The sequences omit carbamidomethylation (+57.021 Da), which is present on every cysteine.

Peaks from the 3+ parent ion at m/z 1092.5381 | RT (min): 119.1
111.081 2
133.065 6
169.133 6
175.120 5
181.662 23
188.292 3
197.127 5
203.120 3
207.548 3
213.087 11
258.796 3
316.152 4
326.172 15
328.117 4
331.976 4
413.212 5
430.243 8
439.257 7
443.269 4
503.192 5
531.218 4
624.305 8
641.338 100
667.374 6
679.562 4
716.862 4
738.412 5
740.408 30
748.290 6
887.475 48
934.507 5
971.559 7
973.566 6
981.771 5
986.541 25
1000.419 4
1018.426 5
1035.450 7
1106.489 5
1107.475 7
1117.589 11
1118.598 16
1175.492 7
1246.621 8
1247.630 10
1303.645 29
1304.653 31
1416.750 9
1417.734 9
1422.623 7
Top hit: QDCVTGSSTVASLDPDLLIGEMVFVPNPSAR
P(correct): 0.90
Chemical formula: C140H227N37O49S2 | Precursor error: +2.3 ppm | Cleavages seen: 14 of 30 | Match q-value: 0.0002 | Protein: Carotenoid cleavage oxygenase (Rv0654, P9WPR5) | Position in protein: 418-448 | Protein's organism: Mycobacterium tuberculosis | Neutral mass: 3274.592 Da | Order not fixed by the main ion series: Q1-V4, T5-S7, S8-V10, S12-L18, P26-N27, P28-A30
Peaks accounted for:
* 175.120 = y1
* 213.087 = DP internal
* 316.152 = SLD internal
* 326.172 = LDP internal
* 328.117 = DPD internal
* 413.212 = y4-NH3
* 430.243 = y4
* 439.257 = PDLL internal
* 443.269 = VFVP internal
* 503.192 = b4
* 624.305 = y6-NH3
* 641.338 = y6
* 740.408 = y7
* 748.290 = b7
* 887.475 = y8
* 986.541 = y9
* 1018.426 = b10-NH3
* 1035.450 = b10
* 1106.489 = b11
* 1117.589 = y10
* 1175.492 = b12-H2O
* 1246.621 = y11
* 1247.630 = y11 isotope
* 1303.645 = y12
* 1304.653 = y12 isotope
* 1416.750 = y13

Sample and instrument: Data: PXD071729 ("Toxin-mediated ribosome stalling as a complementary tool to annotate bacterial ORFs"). Organism(s): Mycobacterium tuberculosis H37Rv. The peptides result from digestion with trypsin. Instrument of acquisition: Orbitrap Eclipse.